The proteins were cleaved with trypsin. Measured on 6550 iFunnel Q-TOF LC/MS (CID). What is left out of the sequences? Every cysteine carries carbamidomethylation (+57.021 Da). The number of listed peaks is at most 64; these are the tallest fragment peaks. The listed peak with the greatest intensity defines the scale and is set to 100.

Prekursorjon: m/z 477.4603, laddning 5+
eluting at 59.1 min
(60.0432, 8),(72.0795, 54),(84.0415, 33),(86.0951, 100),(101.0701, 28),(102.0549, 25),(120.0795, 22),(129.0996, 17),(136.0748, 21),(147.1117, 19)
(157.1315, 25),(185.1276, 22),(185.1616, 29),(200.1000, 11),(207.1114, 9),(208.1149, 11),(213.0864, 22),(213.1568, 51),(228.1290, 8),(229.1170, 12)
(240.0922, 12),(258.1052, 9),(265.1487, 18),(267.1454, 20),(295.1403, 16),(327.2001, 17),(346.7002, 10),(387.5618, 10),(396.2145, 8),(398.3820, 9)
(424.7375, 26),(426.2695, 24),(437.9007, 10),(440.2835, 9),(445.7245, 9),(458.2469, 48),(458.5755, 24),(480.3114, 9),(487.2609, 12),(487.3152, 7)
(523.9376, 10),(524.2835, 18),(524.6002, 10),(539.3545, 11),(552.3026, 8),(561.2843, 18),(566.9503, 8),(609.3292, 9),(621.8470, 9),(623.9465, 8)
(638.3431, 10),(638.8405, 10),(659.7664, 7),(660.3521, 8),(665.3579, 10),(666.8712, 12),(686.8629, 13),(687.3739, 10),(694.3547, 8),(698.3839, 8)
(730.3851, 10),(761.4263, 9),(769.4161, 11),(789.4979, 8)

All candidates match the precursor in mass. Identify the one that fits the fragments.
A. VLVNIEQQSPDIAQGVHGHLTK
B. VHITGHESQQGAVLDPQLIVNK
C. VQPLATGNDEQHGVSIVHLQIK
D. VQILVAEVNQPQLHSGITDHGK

Chosen: A (VLVNIEQQSPDIAQGVHGHLTK). Series b and y, matched ions: 13 for A, 1 for B, 1 for C and 1 for D.

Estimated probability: 0.99
Assignments:
60.04  immonium S
72.08  immonium V
86.10  immonium L/I
101.07  immonium Q
102.05  immonium E
147.11  y1
157.13  int IA-28
185.13  int IA
185.16  a2
213.09  int PD
213.16  b2
229.12  int DI
258.11  int EQ
327.20  int LVN
346.70  y6(2+)
387.56  y11(3+)
424.74  y8(2+)
426.27  b4
440.28  int LVNI
458.25  y13(3+)
487.26  y14(3+)
524.28  y10(2+)
539.35  b5
638.34  y12(2+)
638.84  y12(2+) 13C
686.86  y13(2+)
730.39  y14(2+)